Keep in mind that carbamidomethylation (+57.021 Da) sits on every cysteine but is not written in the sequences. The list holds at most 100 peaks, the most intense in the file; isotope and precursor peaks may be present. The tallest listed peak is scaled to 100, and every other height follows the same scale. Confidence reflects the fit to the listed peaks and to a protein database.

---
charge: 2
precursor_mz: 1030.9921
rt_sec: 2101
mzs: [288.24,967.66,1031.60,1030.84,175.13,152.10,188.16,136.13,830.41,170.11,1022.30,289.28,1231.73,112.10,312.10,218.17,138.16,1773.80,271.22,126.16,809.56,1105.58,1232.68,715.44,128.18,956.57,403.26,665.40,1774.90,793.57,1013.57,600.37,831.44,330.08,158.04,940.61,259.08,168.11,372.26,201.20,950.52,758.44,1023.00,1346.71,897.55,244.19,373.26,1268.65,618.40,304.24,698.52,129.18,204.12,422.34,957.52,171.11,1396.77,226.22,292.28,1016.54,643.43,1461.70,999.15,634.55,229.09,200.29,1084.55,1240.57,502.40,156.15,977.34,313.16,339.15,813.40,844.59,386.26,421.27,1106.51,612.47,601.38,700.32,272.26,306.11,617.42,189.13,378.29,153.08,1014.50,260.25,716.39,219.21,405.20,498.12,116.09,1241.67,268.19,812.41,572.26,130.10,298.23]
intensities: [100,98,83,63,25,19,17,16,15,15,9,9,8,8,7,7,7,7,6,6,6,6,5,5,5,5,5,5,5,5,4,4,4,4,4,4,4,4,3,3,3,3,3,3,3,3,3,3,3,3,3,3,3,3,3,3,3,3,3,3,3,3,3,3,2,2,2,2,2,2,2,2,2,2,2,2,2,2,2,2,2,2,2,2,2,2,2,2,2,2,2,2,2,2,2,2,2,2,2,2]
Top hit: LSNERDDFQYQYVDIR (confidence 98%)
PTMs: none | Formula: C90H133N25O31 | Calculated monoisotopic mass: 2059.9599 Da | Mass error: +4.7 ppm | Intensity explained: 38% | Backbone bonds with an ion: 13 of 15 | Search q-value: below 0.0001 | Protein match: Glutaredoxin 1 (grxA, P68688) | Species: Escherichia coli | Measured neutral mass: 2059.970 Da | Residues whose order the peaks leave open: L1-S2, N3-E4
Fragment ions: 175.13 -> y(1); 288.24 -> y(2); 403.26 -> y(3); 502.40 -> y(4); 665.40 -> y(5); 793.57 -> y(6); 956.57 -> y(7); 1084.55 -> y(8); 1231.73 -> y(9); 1346.71 -> y(10); 1461.70 -> y(11); 809.56 -> y(12)^2+; 201.20 -> b(2); 600.37 -> b(5); 715.44 -> b(6); 830.41 -> b(7); 977.34 -> b(8); 1105.58 -> b(9); 1268.65 -> b(10); 1396.77 -> b(11); 1773.80 -> b(14); 158.04 -> y(1)-NH3; 271.22 -> y(2)-NH3; 386.26 -> y(3)-NH3; 298.23 -> b(3)-NH3; 812.41 -> b(7)-H2O; 813.40 -> b(7)-NH3; 1240.57 -> a(10); 1022.30 -> precursor-H2O^2+; 136.13 -> Imm-Y; 601.38 -> b(5) iso1; 716.39 -> b(6) iso1; 831.44 -> b(7) iso1; 957.52 -> y(7) iso1; 1106.51 -> b(9) iso1; 1232.68 -> y(9) iso1; 1774.90 -> b(14) iso1

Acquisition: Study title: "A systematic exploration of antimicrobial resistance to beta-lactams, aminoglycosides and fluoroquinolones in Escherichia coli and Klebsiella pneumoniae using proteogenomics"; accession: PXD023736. Organism(s): Escherichia coli. Experimental condition: material: cell pellet; medium: Mueller-Hinton II broth; time: overnight culture. The enzyme used for digestion was trypsin. MS instrument: Orbitrap Fusion Lumos | fragmentation: HCD. Expect fragment mass errors of up to 0.5 m/z.